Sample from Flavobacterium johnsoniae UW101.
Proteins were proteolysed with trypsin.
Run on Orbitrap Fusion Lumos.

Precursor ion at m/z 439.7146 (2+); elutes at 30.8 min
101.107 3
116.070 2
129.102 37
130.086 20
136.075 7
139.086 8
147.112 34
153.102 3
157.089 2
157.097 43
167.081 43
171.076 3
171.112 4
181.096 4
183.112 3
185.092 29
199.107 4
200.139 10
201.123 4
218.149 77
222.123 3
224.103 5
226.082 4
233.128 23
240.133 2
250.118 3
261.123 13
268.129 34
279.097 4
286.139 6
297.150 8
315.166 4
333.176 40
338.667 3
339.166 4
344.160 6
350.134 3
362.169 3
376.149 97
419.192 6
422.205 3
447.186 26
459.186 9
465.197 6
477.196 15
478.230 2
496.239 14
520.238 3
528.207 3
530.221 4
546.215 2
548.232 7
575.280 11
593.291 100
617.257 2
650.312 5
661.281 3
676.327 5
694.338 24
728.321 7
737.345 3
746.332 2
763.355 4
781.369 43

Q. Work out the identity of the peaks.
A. immonium K = 101.107; y1-18 = 129.102; y1-17 = 130.086; immonium Y = 136.075; y1 = 147.112; a2 = 157.097; b2-18 = 167.081; int(TP-28) = 171.112; int(TP-18) = 181.096; b2 = 185.092; int(TP) = 199.107; y2-18 = 200.139; y2-17 = 201.123; y2 = 218.149; int(PY-28) = 233.128; int(PY) = 261.123; b3-18 = 268.129; int(YD) = 279.097; b3 = 286.139; y5^2+ = 297.150; y3-18 = 315.166; y3 = 333.176; y6-18^2+ = 338.667; int(TPY-18) = 344.160; int(YDA) = 350.134; int(TPY) = 362.169; int(PYD) = 376.149; int(PYDA) = 447.186; int(TPYD) = 477.196; y4-18 = 478.230; y4 = 496.239; y5-18 = 575.280; y5 = 593.291; b6 = 661.281; y6-18 = 676.327; y6 = 694.338; y7-18 = 763.355; y7 = 781.369

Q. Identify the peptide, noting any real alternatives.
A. PSTPYDAK [confident, 99%]

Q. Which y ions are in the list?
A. y1, y2, y3, y4, y5, y6 and y7.

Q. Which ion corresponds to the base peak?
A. m/z 593.291 is labelled y5, which refers to the last 5 residues (PYDAK), charge 1+.

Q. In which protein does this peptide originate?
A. Transketolase, central region (Fjoh_1475, A5FJW2), residues 148 to 155.